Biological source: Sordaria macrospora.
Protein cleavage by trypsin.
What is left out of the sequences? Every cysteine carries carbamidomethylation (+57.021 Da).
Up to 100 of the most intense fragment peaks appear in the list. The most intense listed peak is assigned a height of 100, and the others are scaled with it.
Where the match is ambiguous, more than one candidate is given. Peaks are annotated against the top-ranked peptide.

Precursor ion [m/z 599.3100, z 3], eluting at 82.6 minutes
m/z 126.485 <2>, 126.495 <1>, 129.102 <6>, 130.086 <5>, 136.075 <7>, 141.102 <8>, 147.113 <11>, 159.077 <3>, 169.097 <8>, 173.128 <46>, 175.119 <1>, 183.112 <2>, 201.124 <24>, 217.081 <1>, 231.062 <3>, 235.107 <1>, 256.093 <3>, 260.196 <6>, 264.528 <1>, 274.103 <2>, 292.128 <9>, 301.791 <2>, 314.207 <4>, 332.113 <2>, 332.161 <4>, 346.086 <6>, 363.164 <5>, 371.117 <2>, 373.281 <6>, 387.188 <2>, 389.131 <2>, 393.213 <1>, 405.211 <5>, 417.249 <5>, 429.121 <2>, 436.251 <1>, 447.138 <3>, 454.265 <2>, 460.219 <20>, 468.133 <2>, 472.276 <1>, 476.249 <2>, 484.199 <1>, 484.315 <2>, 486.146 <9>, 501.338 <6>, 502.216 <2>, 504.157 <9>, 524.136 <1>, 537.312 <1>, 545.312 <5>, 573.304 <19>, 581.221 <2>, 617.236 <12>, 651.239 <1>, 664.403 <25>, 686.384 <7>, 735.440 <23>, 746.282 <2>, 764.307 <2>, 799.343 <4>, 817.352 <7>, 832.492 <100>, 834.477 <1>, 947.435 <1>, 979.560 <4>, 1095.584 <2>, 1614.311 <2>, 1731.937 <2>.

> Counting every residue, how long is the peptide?
16 residues in total.

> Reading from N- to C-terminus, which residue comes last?
Residue: lysine (K).

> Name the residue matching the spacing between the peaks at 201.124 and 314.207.
A residue mass of 113.084, that of leucine or isoleucine (L/I), matches the observed gap of 113.083.

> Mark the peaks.
y7 (832.492); a2 (173.128); y5 (664.403); b2 (201.124); y6 (735.440); int. PAYQ (460.219); int. PAYQI (573.304); y1 (147.113); int. YQ (292.128); int. PA (169.097); int. PA-CO (141.102); b8 (817.352); Y immonium (136.075); int. PAYQIL (686.384); y1-H2O (129.102); y3 (373.281); int. DDD (346.086); y4 (501.338); y2 (260.196); y1-NH3 (130.086); int. AYQ (363.164); int. YQI (405.211); y8 (979.560); b8-H2O (799.343); b3 (314.207); int. PAY (332.161); int. DD (231.062); int. GT (159.077); int. TDDD (447.138); int. GTD-H2O (256.093); int. GTDD (389.131); int. AYQI (476.249); int. LGTD (387.188); b5-H2O (454.265); y4-NH3 (484.315); b2-H2O (183.112); int. GTD (274.103); int. AY (235.107); b5 (472.276); int. TD (217.081)

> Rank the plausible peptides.
- SLLGTDDDFPAYQILK 0.99